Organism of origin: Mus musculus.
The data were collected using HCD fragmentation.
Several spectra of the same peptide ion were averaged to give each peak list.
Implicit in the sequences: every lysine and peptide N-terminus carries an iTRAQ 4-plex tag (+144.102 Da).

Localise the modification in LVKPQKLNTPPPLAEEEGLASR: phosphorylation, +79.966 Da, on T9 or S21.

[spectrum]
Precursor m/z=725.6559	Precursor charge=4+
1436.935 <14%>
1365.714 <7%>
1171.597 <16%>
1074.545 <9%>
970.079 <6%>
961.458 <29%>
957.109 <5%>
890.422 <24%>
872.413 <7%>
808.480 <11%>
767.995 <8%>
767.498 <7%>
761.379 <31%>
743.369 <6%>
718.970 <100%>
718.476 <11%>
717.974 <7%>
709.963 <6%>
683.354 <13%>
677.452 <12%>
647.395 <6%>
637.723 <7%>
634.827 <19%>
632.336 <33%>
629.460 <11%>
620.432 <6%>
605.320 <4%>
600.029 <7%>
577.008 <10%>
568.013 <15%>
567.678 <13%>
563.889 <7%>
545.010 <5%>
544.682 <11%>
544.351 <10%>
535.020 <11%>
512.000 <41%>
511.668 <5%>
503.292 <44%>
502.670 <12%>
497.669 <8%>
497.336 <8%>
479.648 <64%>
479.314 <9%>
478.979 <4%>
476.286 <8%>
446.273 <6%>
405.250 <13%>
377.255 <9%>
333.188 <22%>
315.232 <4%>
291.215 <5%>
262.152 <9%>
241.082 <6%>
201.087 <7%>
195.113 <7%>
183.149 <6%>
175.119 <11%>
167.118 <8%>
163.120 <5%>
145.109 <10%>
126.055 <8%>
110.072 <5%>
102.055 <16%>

The residue carrying it is T9: LVKPQKLNT(+79.97)PPPLAEEEGLASR. T9, not S21, is consistent with y5+ at 503.292, y6+ at 632.336 and y7+ at 761.379.

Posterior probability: 99%
Peaks accounted for: 102.06 (imm E) | 145.11 (tag ion) | 167.12 (internal PP-CO) | 175.12 (y1+) | 195.11 (internal PP) | 201.09 (internal AE) | 262.15 (y2+) | 315.23 (b3++) | 333.19 (y3+) | 405.25 (internal PPPL) | 446.27 (y4+) | 476.29 (internal PPPLA) | 503.29 (y5+) | 563.89 (b6++) | 577.01 (b11+++) | 620.43 (b7++) | 629.46 (b3+) | 632.34 (y6+) | 634.83 (y12++) | 677.45 (b8++) | 683.35 (y13++) | 718.97 (b9-H3PO4++) | 743.37 (y7-H2O+) | 761.38 (y7+) | 767.50 (b10-H3PO4++) | 768.00 (b10-H3PO4++ isotope) | 872.41 (y8-H2O+) | 890.42 (y8+) | 961.46 (y9+) | 970.08 (b13++) | 1074.55 (y10+) | 1171.60 (y11+) | 1365.71 (y13+) | 1436.94 (b9-H3PO4+)